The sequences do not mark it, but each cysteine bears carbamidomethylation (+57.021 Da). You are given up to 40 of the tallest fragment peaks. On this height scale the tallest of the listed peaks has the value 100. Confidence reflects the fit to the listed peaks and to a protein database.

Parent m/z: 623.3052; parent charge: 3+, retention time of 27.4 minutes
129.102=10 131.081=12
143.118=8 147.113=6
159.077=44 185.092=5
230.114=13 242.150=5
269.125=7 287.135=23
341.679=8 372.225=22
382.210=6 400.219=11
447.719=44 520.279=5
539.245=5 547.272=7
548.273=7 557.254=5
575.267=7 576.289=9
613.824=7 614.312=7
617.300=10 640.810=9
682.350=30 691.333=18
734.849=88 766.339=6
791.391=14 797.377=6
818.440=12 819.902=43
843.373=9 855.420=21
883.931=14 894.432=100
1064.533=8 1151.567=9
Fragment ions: 129.102 is y(1)-H2O, 131.081 is a(2), 147.113 is y(1), 159.077 is b(2), 230.114 is b(3), 242.150 is internal AGI, 269.125 is b(4)-H2O, 287.135 is b(4), 341.679 is y(5)²⁺, 372.225 is a(5), 382.210 is b(5)-H2O, 400.219 is b(5), 447.719 is y(7)²⁺, 576.289 is y(10)²⁺, 617.300 is precursor-H2O³⁺, 640.810 is y(11)²⁺, 682.350 is y(5), 691.333 is y(12)²⁺, 734.849 is y(13)²⁺, 791.391 is y(14)²⁺, 797.377 is y(6), 819.902 is y(15)²⁺, 855.420 is y(16)²⁺, 883.931 is y(17)²⁺, 894.432 is y(7), 1064.533 is y(9), 1151.567 is y(10)
Match: TGAGISTESGIPDYRSEK (almost certain)
Modified residues: none; Calculated mass: 1866.8959 Da; Mass error: -1.2 ppm; Backbone bonds with an ion: 13 of 17; Neutral mass: 1866.894 Da; Residues the ladder does not order: G10-I11, Y14-E17

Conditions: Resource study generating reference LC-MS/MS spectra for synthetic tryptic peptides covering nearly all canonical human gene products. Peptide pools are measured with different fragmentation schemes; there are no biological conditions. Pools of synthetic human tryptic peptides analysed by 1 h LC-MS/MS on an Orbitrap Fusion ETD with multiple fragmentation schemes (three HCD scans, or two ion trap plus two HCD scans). The sample: run type: standard. The data were collected using HCD fragmentation. No biological sample was used; the peptides were synthesised.